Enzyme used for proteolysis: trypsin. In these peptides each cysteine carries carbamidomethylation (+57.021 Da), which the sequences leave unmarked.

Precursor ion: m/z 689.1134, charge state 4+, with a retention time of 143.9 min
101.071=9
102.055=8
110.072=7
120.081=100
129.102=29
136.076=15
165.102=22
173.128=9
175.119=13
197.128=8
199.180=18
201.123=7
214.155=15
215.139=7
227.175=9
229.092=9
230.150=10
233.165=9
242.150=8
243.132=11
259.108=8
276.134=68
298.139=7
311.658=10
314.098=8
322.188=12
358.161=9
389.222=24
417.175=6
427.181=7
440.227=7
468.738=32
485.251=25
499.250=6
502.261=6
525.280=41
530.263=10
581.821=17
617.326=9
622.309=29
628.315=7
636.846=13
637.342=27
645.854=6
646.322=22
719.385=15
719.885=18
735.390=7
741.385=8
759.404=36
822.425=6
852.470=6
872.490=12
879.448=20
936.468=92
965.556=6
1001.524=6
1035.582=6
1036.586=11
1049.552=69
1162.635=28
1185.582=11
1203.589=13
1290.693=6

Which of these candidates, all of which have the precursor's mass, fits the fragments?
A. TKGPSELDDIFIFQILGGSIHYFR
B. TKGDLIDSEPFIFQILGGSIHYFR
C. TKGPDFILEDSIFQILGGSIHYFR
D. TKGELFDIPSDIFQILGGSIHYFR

Candidate C. A count of matched b and y ions gives 21 for A, 21 for B, 25 for C and 23 for D.

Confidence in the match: high, 99%
Peak assignments:
mz,ion
101.071,Q immonium
102.055,E immonium
110.072,H immonium
120.081,F immonium
136.076,Y immonium
173.128,internal SI-CO
175.119,y1
199.180,internal IL-CO
201.123,internal SI
214.155,internal QI-CO
215.139,internal LE-CO
227.175,internal IL
230.150,b2
242.150,internal QI
243.132,internal LE
276.134,internal FQ
311.658,y4²⁺
322.188,y2
358.161,internal LED
417.175,internal GPDF
440.227,y7²⁺
468.738,y8²⁺
485.251,y3
499.250,b5
525.280,y9²⁺
581.821,y10²⁺
622.309,y4
628.315,b6-H2O
636.846,y11-H2O²⁺
637.342,y11-NH3²⁺
645.854,y11²⁺
646.322,b6
719.385,y12²⁺
719.885,y12²⁺+i
735.390,y5
759.404,b7
822.425,y6
872.490,b8
879.448,y7
936.468,y8
1001.524,b9
1049.552,y9
1162.635,y10
1185.582,b11-H2O
1203.589,b11
1290.693,y11